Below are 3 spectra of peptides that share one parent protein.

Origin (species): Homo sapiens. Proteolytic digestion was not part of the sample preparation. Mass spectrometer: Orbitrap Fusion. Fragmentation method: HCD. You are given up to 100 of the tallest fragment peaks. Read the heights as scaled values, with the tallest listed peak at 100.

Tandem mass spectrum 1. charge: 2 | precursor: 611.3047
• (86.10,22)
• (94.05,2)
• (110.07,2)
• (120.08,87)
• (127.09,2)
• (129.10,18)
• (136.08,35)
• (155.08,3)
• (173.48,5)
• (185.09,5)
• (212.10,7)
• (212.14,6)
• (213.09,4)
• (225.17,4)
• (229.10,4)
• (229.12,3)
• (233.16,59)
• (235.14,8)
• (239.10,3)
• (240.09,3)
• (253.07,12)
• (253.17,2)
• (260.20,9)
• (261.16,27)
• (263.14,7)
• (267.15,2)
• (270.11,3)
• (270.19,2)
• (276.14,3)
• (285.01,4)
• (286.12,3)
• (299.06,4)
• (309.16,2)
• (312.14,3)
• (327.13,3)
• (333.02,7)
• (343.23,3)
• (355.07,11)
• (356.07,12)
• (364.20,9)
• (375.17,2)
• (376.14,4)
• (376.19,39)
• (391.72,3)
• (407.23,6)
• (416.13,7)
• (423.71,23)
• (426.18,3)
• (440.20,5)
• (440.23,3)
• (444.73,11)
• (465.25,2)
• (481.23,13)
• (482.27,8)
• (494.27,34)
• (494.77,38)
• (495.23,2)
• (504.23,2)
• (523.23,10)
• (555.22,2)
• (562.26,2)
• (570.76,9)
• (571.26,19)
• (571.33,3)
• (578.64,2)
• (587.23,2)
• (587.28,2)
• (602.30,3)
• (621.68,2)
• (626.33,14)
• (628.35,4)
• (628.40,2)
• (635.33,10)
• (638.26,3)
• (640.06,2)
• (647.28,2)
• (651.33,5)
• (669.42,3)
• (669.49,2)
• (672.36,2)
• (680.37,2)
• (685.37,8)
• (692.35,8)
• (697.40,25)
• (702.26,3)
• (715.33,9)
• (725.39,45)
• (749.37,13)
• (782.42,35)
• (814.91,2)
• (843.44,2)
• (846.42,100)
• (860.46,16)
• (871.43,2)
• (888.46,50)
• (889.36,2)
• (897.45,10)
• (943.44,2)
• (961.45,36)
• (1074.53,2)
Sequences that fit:
1) FLDPGGPMM(ox)KL (95%)
Ion assignments: y8+ = 846.42, imm. F = 120.08, a2+ = 233.16, b3+ = 376.19, y9+ = 961.45, y8-CH4SO+ = 782.42, b2+ = 261.16, y8++ = 423.71, imm. L/I = 86.10, y9++ = 481.23, y7+ = 749.37, y5+ = 635.33, y9-CH4SO+ = 897.45, y2+ = 260.20, y7-CH4SO+ = 685.37, y6+ = 692.35, int. PGG = 212.10, y3+ = 407.23, int. PGGPM = 440.20, int. DP-CO = 185.09, int. DP = 213.09, y6-CH4SO+ = 628.35, int. PMM(ox) = 376.14, int. PM = 229.10, int. GPM = 286.12, int. M(ox)K = 276.14, int. PG = 155.08, y5-CH4SO+ = 571.33, int. LD = 229.12, int. DPGG = 327.13, y3-CH4SO+ = 343.23, y8-CH4SO++ = 391.72, p-H2O++ = 602.30, int. DPG = 270.11, int. PMM(ox)K = 504.23, b6+ = 587.28, y9-H2O+ = 943.44, y10+ = 1074.53, int. PGGP = 309.16, int. PG-CO = 127.09, int. PGGPMM(ox) = 587.23

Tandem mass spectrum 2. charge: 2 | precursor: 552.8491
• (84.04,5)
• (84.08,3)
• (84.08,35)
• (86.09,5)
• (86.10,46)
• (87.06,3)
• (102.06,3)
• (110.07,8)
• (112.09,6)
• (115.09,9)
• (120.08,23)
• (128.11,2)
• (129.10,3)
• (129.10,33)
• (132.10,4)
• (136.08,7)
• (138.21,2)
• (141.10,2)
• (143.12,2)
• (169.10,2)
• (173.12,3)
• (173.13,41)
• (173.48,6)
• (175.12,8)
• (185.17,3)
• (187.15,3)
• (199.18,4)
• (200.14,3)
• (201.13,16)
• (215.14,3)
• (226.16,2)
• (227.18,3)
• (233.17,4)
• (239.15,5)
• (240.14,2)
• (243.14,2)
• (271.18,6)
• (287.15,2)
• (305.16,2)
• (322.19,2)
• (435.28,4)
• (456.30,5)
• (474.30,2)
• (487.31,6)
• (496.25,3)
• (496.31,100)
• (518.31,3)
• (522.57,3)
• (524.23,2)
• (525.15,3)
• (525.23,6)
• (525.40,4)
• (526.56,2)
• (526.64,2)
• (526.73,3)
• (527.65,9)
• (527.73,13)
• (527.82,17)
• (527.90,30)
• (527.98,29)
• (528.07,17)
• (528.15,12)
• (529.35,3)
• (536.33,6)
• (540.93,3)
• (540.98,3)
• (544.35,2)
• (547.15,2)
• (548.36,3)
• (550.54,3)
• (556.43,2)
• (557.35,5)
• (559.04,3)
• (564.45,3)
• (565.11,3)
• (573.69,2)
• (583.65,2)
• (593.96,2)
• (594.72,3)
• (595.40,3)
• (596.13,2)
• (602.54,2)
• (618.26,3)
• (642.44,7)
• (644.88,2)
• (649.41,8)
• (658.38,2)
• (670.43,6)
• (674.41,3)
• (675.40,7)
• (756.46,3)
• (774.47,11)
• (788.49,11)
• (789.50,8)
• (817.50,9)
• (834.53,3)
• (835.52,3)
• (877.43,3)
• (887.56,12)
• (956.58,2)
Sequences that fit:
1) SLVRTLFRL (95%)
Ion assignments: imm. L/I = 86.10, a2+ = 173.13, imm. F = 120.08, b2+ = 201.13, y7-NH3+ = 887.56, y6-NH3+ = 788.49, b7+ = 817.50, y5+ = 649.41, a7+ = 789.50, a6+ = 642.44, b8++ = 487.31, imm. R-NH3 = 112.09, b6+ = 670.43, y2-NH3+ = 271.18, b4+ = 456.30, b5+ = 557.35, y1+ = 132.10, y3+ = 435.28, a5+ = 529.35, y4+ = 548.36, int. RTLF = 518.31, p-NH3++ = 544.35, b8-NH3+ = 956.58

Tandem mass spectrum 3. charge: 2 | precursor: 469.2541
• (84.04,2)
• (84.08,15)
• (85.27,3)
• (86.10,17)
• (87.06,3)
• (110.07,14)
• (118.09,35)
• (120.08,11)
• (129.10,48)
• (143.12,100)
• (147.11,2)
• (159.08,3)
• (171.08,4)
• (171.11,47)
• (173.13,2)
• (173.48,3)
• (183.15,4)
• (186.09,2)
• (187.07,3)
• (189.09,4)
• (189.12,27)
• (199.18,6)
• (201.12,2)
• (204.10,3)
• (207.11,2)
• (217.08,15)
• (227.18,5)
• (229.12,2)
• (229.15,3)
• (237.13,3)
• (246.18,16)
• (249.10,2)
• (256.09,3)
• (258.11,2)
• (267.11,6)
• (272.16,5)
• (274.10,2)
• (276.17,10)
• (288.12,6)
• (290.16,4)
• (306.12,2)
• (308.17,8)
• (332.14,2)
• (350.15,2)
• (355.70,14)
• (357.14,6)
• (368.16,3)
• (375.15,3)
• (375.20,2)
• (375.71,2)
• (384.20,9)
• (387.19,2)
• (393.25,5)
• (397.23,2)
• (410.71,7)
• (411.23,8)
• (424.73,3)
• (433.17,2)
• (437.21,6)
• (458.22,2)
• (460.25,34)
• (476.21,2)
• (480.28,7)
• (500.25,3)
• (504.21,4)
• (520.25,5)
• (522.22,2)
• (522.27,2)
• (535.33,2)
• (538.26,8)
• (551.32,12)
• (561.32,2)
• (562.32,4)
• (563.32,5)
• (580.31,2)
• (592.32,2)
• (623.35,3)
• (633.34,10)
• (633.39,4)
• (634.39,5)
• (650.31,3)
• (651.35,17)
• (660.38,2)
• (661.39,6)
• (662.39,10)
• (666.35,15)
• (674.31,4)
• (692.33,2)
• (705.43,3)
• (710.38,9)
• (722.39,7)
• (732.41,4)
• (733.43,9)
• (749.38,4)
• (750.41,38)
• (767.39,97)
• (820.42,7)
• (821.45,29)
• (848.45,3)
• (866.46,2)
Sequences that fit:
1) AVTDASFKV (99%)
Ion assignments: a2+ = 143.12, y7+ = 767.39, b2+ = 171.11, y1+ = 118.09, p-H2O++ = 460.25, y2+ = 246.18, int. TD = 217.08, y6+ = 666.35, imm. K-NH3 = 84.08, y5+ = 551.32, imm. F = 120.08, int. FK = 276.17, y7++ = 384.20, y4+ = 480.28, b8+ = 820.42, b8++ = 410.71, int. TDA = 288.12, y3+ = 393.25, b3+ = 272.16, int. TD-CO = 189.09, b7-H2O+ = 674.31, y7-H2O+ = 749.38, int. DA = 187.07, y8-H2O+ = 848.45, int. TDAS = 375.15, y2-NH3+ = 229.15, y8-H2O++ = 424.73, int. DAS-H2O = 256.09, int. AS = 159.08, y8+ = 866.46, b7+ = 692.33, int. DAS = 274.10, b5+ = 458.22, int. VT-CO = 173.13, int. VT = 201.12, y7-H2O++ = 375.20, b4+ = 387.19

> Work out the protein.
Sphingomyelin phosphodiesterase 4 (SMPD4, Q9NXE4).

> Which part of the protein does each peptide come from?
FLDPGGPMMKL (125-135), AVTDASFKV (559-567), SLVRTLFRL (742-750).

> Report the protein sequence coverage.
29 out of 866 residues (3%).